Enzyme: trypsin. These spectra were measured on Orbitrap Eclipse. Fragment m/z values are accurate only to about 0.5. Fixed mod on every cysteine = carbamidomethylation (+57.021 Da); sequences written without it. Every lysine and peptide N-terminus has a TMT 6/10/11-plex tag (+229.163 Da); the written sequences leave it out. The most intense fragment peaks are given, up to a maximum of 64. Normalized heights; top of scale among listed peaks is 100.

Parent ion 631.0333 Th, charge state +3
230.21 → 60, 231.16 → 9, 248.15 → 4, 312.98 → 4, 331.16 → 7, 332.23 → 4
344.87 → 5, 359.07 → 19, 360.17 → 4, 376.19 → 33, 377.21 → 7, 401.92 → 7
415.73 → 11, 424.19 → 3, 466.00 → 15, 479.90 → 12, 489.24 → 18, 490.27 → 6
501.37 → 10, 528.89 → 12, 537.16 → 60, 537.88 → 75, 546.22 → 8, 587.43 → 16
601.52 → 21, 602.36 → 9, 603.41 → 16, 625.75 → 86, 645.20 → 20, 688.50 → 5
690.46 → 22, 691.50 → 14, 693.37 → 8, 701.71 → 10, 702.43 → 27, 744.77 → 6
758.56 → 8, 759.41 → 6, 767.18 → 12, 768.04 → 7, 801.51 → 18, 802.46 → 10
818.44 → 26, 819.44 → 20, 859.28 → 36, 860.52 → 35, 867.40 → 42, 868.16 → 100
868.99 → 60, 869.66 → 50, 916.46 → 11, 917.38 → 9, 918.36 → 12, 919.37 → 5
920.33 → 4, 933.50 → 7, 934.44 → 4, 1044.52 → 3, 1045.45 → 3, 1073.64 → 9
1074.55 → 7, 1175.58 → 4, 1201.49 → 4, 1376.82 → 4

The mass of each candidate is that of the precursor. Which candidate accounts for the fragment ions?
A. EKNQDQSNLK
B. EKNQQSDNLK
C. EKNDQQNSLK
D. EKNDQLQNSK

Answer: A

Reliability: 99%
Matched peaks: a1 = 331.16, b1 = 359.07, b1 13C = 360.17, y1 = 376.19, y1 13C = 377.21, b3++ = 415.73, b4++ = 479.90, y2 = 489.24, y2 13C = 490.27, b5++ = 537.16, b6++ = 601.52, y3 = 603.41, b7++ = 645.20, a2 = 688.50, y4 = 690.46, b8++ = 701.71, b9++ = 758.56, y9++ = 767.18, y5 = 818.44, y6-NH3 = 916.46, y6 = 933.50, y6 13C = 934.44, y7-NH3 = 1044.52, b5 = 1073.64, b5 13C = 1074.55, y8 = 1175.58, b6 = 1201.49